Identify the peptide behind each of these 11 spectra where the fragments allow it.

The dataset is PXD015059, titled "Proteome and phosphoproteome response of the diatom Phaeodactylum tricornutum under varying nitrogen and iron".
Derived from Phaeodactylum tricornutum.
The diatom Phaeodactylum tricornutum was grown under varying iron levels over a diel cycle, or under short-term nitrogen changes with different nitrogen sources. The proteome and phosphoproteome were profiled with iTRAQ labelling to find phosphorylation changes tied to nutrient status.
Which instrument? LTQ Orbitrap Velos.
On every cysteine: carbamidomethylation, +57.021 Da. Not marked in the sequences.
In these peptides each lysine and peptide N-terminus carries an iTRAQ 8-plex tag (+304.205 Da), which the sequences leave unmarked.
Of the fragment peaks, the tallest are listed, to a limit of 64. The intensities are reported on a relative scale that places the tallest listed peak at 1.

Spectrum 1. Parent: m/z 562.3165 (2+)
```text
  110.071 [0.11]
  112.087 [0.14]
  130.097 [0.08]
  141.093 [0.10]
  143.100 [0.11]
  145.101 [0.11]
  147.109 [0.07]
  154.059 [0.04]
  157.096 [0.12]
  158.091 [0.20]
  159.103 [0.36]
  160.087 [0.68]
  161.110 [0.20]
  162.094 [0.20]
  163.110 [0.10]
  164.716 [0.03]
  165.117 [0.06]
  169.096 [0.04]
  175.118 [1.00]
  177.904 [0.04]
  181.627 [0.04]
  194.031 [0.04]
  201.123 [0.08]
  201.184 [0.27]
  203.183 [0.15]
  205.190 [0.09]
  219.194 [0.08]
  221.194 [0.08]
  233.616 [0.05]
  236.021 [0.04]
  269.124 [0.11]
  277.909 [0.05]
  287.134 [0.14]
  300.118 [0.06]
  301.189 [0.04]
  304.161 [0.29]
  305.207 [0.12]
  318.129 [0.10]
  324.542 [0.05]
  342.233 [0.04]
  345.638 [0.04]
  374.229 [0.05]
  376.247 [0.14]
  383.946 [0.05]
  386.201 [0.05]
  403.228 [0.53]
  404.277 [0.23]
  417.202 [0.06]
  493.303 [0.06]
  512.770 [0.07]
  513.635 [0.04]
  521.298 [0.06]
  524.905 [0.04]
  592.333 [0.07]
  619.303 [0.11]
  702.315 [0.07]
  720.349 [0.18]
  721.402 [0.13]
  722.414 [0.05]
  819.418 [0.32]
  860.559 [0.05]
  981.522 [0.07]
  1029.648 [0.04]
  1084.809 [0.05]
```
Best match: VTTDVER (almost certain)
Measured neutral mass: 1122.618 Da
Matched peaks: 112.09 -> imm R-NH3; 158.09 -> y1-NH3; 175.12 -> y1; 287.13 -> y2-NH3; 300.12 -> int(TTD-H2O); 304.16 -> y2; 305.21 -> tag ion; 318.13 -> int(TTD); 386.20 -> y3-NH3; 403.23 -> y3; 404.28 -> b1; 417.20 -> int(TTDV); 619.30 -> y5; 720.35 -> y6; 721.40 -> b4; 722.41 -> b4 iso1

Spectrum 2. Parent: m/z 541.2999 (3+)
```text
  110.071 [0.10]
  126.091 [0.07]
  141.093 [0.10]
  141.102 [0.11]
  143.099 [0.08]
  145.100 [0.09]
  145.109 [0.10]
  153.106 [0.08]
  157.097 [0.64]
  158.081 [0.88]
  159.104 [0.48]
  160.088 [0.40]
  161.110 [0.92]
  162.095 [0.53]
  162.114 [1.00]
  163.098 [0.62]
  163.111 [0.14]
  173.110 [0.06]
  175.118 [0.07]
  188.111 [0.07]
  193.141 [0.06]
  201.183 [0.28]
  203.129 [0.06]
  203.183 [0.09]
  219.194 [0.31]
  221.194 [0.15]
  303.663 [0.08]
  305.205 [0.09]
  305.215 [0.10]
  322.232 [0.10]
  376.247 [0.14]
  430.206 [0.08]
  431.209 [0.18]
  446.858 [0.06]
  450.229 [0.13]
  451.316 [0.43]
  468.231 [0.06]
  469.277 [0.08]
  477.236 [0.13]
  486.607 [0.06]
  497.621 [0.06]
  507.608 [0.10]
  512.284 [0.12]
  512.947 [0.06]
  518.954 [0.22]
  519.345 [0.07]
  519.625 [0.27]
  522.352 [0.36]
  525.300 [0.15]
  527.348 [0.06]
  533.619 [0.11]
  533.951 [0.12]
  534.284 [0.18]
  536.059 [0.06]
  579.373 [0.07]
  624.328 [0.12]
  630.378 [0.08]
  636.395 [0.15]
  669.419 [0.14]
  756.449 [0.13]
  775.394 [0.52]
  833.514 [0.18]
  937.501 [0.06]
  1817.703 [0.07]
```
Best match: unknown
Measured neutral mass: 1620.878 Da

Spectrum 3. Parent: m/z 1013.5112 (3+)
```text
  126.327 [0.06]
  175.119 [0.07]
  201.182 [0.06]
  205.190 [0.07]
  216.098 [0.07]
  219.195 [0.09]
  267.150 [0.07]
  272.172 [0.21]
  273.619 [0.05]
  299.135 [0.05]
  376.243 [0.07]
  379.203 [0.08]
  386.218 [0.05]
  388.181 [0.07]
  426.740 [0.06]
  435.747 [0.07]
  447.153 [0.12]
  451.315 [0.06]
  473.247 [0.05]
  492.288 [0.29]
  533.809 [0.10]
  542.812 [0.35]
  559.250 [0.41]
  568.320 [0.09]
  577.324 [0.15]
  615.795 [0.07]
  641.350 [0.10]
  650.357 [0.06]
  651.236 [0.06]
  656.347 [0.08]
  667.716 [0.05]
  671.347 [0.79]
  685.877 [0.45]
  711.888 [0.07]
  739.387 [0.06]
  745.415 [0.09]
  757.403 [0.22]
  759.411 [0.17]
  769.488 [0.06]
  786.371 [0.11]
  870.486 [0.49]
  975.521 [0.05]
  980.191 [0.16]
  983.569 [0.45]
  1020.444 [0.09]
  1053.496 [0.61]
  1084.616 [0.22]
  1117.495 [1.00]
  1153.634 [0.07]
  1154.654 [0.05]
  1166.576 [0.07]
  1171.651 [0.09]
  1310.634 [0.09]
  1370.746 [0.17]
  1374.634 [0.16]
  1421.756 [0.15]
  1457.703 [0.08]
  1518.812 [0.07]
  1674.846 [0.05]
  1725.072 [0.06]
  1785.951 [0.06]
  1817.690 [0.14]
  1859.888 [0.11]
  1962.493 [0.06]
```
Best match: STYTILTSQAFFGSLPSM(ox)DPTSNPR (almost certain)
Measured neutral mass: 3037.512 Da
Matched peaks: 175.12 -> y1; 216.10 -> int(SQ); 272.17 -> y2; 299.14 -> int(SNP); 386.22 -> y3; 388.18 -> int(TSQA); 447.15 -> int(PSM(ox)D); 473.25 -> y4; 559.25 -> y10++; 615.80 -> y11++; 671.35 -> y6; 739.39 -> b4-H2O; 757.40 -> b4; 786.37 -> y7; 870.49 -> b5; 983.57 -> b6; 1020.44 -> y9; 1053.50 -> y10-CH4SO; 1084.62 -> b7; 1117.50 -> y10; 1153.63 -> b8-H2O; 1154.65 -> b8-H2O iso1; 1166.58 -> y11-CH4SO; 1171.65 -> b8; 1310.63 -> y13-CH4SO; 1370.75 -> b10; 1374.63 -> y13; 1457.70 -> y14-CH4SO

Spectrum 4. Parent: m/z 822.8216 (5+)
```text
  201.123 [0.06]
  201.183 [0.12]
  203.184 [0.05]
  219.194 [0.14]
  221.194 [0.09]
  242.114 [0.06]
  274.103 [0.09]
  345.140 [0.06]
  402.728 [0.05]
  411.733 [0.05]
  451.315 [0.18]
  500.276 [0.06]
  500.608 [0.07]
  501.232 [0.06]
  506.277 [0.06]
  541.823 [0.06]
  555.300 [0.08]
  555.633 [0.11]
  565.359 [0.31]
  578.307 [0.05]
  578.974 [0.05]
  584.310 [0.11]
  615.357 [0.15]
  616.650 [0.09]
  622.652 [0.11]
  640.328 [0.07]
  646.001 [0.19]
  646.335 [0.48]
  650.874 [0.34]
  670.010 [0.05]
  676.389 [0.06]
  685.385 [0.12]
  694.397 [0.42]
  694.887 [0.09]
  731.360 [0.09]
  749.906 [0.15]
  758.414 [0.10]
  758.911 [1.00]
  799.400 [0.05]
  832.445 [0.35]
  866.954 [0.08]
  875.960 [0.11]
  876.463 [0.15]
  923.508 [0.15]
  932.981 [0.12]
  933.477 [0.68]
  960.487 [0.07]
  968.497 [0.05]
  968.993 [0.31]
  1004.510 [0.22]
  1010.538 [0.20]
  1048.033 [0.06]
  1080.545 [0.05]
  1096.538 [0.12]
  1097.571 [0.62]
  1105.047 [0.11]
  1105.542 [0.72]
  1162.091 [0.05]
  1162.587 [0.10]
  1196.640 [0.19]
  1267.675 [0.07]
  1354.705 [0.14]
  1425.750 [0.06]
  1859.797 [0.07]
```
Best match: no confident match
Measured neutral mass: 4109.072 Da

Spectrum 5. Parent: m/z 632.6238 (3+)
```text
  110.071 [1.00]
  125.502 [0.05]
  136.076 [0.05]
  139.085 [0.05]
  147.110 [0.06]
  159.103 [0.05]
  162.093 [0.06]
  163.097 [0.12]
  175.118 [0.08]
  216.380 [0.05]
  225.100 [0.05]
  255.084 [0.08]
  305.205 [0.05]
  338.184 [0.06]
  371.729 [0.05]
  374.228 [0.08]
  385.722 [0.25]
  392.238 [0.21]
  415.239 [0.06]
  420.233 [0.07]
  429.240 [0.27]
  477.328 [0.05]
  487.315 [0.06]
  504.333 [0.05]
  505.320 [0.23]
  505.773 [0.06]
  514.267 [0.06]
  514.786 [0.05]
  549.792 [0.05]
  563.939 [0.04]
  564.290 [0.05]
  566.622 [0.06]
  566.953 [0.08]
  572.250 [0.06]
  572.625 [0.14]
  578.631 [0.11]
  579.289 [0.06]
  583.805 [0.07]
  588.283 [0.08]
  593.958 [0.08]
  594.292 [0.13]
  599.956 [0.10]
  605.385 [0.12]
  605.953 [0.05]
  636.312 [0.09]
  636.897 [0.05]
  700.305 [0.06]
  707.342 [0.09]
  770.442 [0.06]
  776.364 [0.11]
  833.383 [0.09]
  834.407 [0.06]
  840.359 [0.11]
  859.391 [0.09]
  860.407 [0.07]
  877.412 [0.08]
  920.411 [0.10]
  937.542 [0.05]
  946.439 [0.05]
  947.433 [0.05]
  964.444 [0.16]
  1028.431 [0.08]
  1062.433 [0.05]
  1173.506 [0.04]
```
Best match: SLQHSTS(ph)AQSM(ox)YR (more likely than not) or SLQHS(ph)TSAQSM(ox)YR (less likely) or SLQHST(ph)SAQSM(ox)YR (less likely)
Measured neutral mass: 1894.850 Da
Matched peaks, taking the likeliest candidate: 110.07 -> imm H; 136.08 -> imm Y; 175.12 -> y1; 225.10 -> int(HS); 338.18 -> y2; 385.72 -> b4++; 392.24 -> b1; 420.23 -> b5-H2O++; 429.24 -> b5++; 477.33 -> a2; 487.32 -> b2-H2O; 505.32 -> b2; 514.27 -> b7-H3PO4++; 549.79 -> b8-H3PO4++; 572.25 -> y4; 599.96 -> parent-H3PO4+++; 605.39 -> a3; 636.31 -> y5-CH4SO; 700.31 -> y5; 707.34 -> y6-CH4SO; 770.44 -> b4; 840.36 -> y7-H3PO4; 1028.43 -> y9-H3PO4; 1062.43 -> y9-CH4SO

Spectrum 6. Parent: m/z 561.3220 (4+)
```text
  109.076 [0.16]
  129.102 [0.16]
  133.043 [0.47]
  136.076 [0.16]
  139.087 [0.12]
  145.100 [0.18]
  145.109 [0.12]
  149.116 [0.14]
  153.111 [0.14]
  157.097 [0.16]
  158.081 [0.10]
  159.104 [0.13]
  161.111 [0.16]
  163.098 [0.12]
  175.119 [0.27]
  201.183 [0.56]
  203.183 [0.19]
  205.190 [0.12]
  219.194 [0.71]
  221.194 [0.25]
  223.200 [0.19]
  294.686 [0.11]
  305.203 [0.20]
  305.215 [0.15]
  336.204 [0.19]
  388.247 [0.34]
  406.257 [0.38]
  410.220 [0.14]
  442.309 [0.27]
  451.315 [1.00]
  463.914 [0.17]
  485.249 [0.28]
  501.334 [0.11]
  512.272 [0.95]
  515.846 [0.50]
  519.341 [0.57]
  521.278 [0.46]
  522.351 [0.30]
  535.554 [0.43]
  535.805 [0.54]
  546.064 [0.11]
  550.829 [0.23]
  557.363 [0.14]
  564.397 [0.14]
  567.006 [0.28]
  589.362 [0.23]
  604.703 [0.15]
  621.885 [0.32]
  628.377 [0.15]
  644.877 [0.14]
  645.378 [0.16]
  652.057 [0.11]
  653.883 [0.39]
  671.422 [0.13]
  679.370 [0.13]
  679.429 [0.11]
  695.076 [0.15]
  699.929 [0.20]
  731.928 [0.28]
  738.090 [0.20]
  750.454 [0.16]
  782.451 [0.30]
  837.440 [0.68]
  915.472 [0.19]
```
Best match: TICTGVEM(ox)FKK (almost certain)
Measured neutral mass: 2241.259 Da
Matched peaks: 133.04 -> imm C(cam); 305.22 -> tag ion; 406.26 -> b1; 442.31 -> y2++; 451.32 -> y1; 501.33 -> b2-H2O; 515.85 -> y3++; 519.34 -> b2; 557.36 -> y4-CH4SO++; 589.36 -> y4++; 621.89 -> y5-CH4SO++; 644.88 -> y5-H2O++; 645.38 -> y5-H2O++ iso1; 653.88 -> y5++; 679.37 -> b3; 699.93 -> y7-CH4SO++; 731.93 -> y7++; 750.45 -> y8-CH4SO++; 782.45 -> y8++; 837.44 -> b5

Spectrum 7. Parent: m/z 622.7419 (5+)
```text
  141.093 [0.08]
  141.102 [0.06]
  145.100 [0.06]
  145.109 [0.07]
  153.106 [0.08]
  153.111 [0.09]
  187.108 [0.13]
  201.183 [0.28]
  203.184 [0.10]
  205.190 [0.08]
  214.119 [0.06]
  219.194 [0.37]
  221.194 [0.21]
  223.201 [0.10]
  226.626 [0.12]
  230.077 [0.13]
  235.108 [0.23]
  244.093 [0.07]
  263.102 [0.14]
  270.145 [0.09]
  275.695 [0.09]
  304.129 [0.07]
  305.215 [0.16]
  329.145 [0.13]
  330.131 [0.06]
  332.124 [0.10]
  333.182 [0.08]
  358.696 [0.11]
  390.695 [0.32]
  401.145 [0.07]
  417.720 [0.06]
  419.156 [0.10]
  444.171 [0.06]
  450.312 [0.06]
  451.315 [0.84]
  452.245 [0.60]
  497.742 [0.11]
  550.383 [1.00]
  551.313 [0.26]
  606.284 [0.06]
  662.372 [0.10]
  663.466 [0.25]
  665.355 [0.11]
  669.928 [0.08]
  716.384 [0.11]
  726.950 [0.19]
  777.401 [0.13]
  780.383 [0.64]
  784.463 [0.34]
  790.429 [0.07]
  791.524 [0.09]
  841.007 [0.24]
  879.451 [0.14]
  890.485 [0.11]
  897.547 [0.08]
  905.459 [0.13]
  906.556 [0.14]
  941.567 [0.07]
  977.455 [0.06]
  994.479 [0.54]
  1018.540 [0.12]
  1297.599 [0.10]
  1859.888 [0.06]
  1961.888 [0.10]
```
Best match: M(ox)VNDVDFSSLLDNKDQIVK as its M+1 isotope (almost certain)
Measured neutral mass: 3108.673 Da (M+1 peak)
Matched peaks: 214.12 -> int(VN); 230.08 -> int(ND); 235.11 -> int(FS); 244.09 -> int(DQ); 263.10 -> int(DF); 275.70 -> y2++; 305.22 -> tag ion; 329.15 -> int(VND); 330.13 -> int(DVD); 444.17 -> int(NDVD); 451.32 -> y1; 452.25 -> b1; 550.38 -> y2; 551.31 -> b2; 662.37 -> int(DNK); 663.47 -> y3; 665.36 -> b3; 669.93 -> y6++; 716.38 -> b4-CH4SO; 726.95 -> y7++; 777.40 -> int(DNKD); 780.38 -> b4; 784.46 -> y8++; 790.43 -> int(NKDQ); 791.52 -> y4; 841.01 -> y9++; 879.45 -> b5; 897.55 -> y10++; 906.56 -> y5; 977.46 -> b6-NH3; 994.48 -> b6; 1297.60 -> b9-H2O

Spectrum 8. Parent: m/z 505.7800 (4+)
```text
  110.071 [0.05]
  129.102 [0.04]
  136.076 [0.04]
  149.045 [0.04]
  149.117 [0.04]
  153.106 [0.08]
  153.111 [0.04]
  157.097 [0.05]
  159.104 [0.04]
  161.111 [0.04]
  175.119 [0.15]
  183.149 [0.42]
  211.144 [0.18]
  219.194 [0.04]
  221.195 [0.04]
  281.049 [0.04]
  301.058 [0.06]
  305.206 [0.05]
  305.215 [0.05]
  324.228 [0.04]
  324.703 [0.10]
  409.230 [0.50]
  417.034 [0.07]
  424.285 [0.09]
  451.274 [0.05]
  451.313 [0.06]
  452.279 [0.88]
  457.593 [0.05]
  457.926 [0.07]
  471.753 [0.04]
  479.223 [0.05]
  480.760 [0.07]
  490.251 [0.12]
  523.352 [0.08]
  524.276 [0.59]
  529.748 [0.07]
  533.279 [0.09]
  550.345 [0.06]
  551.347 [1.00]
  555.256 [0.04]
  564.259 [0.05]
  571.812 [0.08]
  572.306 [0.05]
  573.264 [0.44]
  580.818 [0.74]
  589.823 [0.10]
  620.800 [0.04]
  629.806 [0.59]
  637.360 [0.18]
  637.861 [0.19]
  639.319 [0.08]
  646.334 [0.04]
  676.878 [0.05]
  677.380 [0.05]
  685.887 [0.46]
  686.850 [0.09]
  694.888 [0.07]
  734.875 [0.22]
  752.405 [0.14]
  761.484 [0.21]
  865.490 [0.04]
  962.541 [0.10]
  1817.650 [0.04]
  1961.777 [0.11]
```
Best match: FVPILSTGRPGT(ph)PHR as its M+1 isotope (almost certain)
Measured neutral mass: 2019.091 Da (M+1 peak)
Matched peaks: 110.07 -> imm H; 175.12 -> y1; 183.15 -> int(PI-CO); 211.14 -> int(PI); 305.22 -> tag ion; 324.23 -> int(PIL); 409.23 -> y3; 424.29 -> a1; 452.28 -> b1; 479.22 -> y8++; 480.76 -> y9-H3PO4++; 490.25 -> y13+++; 523.35 -> a2; 524.28 -> y10-H3PO4++; 529.75 -> y9++; 551.35 -> b2; 564.26 -> y10-H2O++; 573.26 -> y10++; 580.82 -> y11-H3PO4++; 620.80 -> y11-H2O++; 629.81 -> y11++; 637.36 -> y12-H3PO4++; 637.86 -> y12-H3PO4++ iso1; 685.89 -> y13-H3PO4++; 734.88 -> y13++; 761.48 -> b4

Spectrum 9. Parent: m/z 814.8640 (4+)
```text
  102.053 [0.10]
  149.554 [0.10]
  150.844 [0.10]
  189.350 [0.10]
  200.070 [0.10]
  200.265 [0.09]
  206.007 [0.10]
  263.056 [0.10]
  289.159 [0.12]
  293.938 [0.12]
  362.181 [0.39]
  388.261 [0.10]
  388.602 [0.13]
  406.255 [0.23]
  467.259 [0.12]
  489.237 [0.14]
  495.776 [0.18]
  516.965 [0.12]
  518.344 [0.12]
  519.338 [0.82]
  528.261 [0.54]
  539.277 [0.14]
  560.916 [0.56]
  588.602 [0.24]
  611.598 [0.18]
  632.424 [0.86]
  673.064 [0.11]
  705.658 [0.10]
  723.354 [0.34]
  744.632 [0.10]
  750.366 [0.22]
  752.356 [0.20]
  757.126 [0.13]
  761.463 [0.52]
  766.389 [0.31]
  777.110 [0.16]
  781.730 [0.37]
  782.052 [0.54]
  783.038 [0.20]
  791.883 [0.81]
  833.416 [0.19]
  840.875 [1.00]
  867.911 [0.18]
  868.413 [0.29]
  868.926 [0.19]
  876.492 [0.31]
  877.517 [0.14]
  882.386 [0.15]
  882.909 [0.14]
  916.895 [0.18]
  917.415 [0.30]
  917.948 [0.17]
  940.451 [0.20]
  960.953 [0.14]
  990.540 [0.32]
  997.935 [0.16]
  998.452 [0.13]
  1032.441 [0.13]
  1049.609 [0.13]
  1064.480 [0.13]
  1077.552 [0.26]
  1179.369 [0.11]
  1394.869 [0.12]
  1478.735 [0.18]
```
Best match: none found
Measured neutral mass: 3255.427 Da

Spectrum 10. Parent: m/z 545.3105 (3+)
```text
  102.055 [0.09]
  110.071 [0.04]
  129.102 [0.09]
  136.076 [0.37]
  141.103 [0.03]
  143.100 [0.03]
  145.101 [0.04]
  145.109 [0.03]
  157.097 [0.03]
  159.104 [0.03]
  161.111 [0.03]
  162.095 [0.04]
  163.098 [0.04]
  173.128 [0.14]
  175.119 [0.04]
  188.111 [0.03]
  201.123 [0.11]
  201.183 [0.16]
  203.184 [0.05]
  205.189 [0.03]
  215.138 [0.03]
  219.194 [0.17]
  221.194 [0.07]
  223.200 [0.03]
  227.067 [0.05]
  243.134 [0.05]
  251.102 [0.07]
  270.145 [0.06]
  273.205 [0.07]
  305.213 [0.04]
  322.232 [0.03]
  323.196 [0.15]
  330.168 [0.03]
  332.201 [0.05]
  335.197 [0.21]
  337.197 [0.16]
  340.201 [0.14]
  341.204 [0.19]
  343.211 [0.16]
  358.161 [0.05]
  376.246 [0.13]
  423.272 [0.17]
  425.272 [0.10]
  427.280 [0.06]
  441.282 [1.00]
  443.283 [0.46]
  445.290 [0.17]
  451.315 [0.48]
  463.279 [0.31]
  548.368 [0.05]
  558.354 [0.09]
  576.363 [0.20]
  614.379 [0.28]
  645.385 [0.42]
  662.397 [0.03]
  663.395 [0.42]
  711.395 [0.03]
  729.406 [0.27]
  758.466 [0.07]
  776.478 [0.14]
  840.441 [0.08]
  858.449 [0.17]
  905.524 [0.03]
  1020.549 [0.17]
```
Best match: ASISLEDYK (almost certain)
Measured neutral mass: 1632.910 Da
Matched peaks: 102.06 -> imm E; 136.08 -> imm Y; 173.13 -> int(SI-CO); 201.12 -> int(SI); 215.14 -> int(LE-CO); 243.13 -> int(LE); 305.21 -> tag ion; 330.17 -> int(SLE); 358.16 -> int(LED); 376.25 -> b1; 451.32 -> y1; 463.28 -> b2; 548.37 -> a3; 558.35 -> b3-H2O; 576.36 -> b3; 614.38 -> y2; 645.39 -> b4-H2O; 663.40 -> b4; 711.40 -> y3-H2O; 729.41 -> y3; 758.47 -> b5-H2O; 776.48 -> b5; 840.44 -> y4-H2O; 858.45 -> y4; 905.52 -> b6; 1020.55 -> b7

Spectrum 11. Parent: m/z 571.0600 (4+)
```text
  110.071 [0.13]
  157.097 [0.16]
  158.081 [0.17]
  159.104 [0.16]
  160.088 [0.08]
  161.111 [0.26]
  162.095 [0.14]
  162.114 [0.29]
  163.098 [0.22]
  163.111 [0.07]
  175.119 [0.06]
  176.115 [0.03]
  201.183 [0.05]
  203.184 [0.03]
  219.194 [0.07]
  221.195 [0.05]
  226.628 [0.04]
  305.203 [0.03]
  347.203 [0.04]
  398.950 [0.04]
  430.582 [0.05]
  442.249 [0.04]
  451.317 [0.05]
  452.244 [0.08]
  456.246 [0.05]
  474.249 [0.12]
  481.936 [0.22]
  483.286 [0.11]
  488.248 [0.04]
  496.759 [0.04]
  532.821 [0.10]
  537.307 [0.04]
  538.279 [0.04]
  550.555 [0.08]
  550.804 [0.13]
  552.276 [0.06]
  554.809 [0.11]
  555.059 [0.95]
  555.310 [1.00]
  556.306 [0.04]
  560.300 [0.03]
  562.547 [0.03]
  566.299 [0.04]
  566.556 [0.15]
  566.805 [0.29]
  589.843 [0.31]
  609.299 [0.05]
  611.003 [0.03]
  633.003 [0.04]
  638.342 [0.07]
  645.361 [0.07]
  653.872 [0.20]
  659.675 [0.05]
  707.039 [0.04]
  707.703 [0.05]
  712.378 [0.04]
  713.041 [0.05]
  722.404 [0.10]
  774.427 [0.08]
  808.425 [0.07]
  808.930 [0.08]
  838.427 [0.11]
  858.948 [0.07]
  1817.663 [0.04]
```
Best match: M(ox)ITGDHQNVGKETAR (almost certain)
Measured neutral mass: 2280.211 Da
Matched peaks: 110.07 -> imm H; 175.12 -> y1; 347.20 -> y3; 452.24 -> b1; 481.94 -> y10+++; 483.29 -> y6++; 488.25 -> b6++; 532.82 -> y7++; 552.28 -> b7++; 555.06 -> parent-CH4SO++++; 555.31 -> parent-CH4SO++++ iso1; 566.56 -> parent-H2O++++; 566.81 -> parent-NH3++++; 589.84 -> y8++; 609.30 -> b8++; 645.36 -> y9-NH3++; 653.87 -> y9++; 722.40 -> y10++; 774.43 -> b5-CH4SO; 808.43 -> y12++; 808.93 -> y12++ iso1; 838.43 -> b5; 858.95 -> y13++